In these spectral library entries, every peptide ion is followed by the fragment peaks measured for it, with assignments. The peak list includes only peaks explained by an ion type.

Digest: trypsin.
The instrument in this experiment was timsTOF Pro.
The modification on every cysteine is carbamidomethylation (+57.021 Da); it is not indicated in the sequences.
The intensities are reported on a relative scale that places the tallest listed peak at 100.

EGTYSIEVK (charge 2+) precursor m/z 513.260
Peak: 243.133 / 3 internal IE,
Peak: 246.177 / 13 y2,
Peak: 270.109 / 8 b3-H2O,
Peak: 312.154 / 3 internal SIE-H2O,
Peak: 330.163 / 28 internal SIE,
Peak: 346.174 / 9 internal YSI-H2O,
Peak: 357.212 / 18 y3-H2O,
Peak: 364.182 / 5 internal YSI,
Peak: 375.221 / 30 y3,
Peak: 488.307 / 18 y4,
Peak: 493.225 / 15 internal YSIE,
Peak: 520.195 / 3 b5-H2O,
Peak: 557.327 / 6 y5-H2O,
Peak: 575.338 / 100 y5,
Peak: 633.283 / 2 b6-H2O,
Peak: 651.294 / 2 b6,
Peak: 720.396 / 6 y6-H2O,
Peak: 738.398 / 37 y6,
Peak: 821.431 / 7 y7-H2O,
Peak: 839.447 / 11 y7,
Peak: 896.469 / 9 y8
Certainty: firm